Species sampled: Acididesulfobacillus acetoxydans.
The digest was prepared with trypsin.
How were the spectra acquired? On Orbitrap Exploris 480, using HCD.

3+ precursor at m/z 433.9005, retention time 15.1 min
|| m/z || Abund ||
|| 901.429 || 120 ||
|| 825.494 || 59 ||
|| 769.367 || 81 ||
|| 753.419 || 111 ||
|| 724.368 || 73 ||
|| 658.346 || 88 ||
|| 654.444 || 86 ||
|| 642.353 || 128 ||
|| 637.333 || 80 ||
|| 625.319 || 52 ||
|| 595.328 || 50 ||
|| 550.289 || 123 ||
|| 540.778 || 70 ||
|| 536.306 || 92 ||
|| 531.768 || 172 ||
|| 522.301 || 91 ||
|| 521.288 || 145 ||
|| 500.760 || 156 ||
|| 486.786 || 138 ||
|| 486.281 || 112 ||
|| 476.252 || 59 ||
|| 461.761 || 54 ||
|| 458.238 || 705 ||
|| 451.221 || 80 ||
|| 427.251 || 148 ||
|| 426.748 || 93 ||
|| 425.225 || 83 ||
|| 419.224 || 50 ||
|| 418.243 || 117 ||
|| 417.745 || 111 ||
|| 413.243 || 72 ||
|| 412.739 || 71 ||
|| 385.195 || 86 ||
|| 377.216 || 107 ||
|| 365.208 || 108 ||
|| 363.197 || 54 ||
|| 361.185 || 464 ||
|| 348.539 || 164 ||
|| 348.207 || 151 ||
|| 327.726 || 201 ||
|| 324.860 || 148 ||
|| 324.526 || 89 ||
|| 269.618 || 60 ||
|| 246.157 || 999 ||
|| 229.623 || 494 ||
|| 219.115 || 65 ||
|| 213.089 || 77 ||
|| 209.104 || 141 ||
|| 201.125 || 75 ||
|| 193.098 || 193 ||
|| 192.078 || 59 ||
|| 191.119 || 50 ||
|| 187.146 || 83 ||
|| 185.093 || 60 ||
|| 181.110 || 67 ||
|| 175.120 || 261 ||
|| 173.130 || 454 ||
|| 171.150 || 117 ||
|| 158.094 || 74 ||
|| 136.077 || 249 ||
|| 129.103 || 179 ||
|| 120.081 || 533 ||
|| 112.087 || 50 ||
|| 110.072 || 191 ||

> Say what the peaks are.
175.120 [y1 +R], 521.288 [y4 +FAQ], 658.346 [y5 +H], 901.429 [y7 +DQ], 451.221 [y7^2+], 500.760 [y8^2+ +V], 550.289 [y9^2+ +V], 201.125 [b2 +SI], 642.353 [b6], 158.094 [y1-NH3], 385.195 [y6-NH3^2+], 625.319 [b6-NH3], 173.130 [a2], 110.072 [imm. H], 112.087 [imm. R-NH3], 120.081 [imm. F]

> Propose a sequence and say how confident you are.
SIVVDQHFAQR
Match probability: 0.99
Alternatives: none
Likely interfering peptide: AHRPYKVFASDPDAR (4+, m/z 433.23): 209.104 [b2], 246.157 [y2], 361.185 [y3], 365.208 [b3], 458.238 [y4], 753.419 [b6]